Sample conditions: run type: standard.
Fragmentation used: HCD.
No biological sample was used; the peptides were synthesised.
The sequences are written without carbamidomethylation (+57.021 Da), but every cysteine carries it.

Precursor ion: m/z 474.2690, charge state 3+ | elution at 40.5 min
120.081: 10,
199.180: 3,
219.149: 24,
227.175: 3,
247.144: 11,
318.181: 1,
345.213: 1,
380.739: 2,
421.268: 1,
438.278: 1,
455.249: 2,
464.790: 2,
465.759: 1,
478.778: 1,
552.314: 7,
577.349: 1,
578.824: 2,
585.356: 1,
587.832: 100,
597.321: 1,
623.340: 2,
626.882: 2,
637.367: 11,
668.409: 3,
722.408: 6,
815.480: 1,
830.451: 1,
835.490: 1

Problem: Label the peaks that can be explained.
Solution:
345.213 → y3 +PTK
421.268 → y7^2
478.778 → y8^2 +D
552.314 → y9^2 +F
587.832 → y10^2 +A
637.367 → y11^2 +V
247.144 → b2 +FV
318.181 → b3 +A
578.824 → y10-H2O^2
219.149 → a2
199.180 → int II-CO
227.175 → int II
120.081 → immonium F

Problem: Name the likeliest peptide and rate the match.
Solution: FVAFDRIINPTK (confident)

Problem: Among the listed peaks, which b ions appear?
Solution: b2 and b3.